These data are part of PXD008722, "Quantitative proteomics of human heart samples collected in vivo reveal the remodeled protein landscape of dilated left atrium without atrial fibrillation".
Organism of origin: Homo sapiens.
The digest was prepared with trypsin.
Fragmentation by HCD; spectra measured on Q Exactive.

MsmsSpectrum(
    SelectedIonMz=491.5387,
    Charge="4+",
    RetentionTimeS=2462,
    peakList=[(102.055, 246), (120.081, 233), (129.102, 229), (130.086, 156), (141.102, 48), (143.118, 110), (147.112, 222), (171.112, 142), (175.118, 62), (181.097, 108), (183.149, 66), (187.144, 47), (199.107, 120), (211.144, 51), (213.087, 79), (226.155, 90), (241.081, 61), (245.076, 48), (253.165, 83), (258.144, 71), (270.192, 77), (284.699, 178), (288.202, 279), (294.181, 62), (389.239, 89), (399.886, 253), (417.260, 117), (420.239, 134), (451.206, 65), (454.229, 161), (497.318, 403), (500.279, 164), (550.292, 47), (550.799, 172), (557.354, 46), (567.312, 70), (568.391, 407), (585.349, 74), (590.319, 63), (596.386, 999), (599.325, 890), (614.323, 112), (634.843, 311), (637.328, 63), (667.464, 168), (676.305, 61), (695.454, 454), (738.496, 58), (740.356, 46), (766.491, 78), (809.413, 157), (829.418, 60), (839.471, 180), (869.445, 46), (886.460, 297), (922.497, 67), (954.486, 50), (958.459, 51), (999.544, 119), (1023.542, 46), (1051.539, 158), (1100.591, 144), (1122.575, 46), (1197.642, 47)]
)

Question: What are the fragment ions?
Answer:
  596.386 b6
  599.325 y10++
  695.454 b7
  568.391 a6
  497.318 b5
  634.843 y11++
  886.460 y7
  399.886 y10+++
  102.055 Imm-E
  129.102 y1-H2O
  147.112 y1
  550.799 y9++
  500.279 y8++
  130.086 y1-NH3
  1100.591 y9
  171.112 VA internal
  199.107 PT internal
  999.544 y8
  143.118 VA-CO internal
  181.097 PT-H2O internal
  389.239 y3
  253.165 b2-NH3
  766.491 b8
  270.192 b2
  258.144 y2-H2O
  590.319 y10-H2O++
  738.496 a8
  245.076 ED internal
  1197.642 y10
  740.356 PREDLE internal

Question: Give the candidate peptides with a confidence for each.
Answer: LRVAGVVAPTLPREDLEK - firm
Likely co-fragmented peptide: PLENLEEEGLPKNPDLR (4+, m/z 491.51): y1 175.118, b2 211.144, y2 288.202, b4 454.229, b5 567.312, y5 614.323, y7 839.471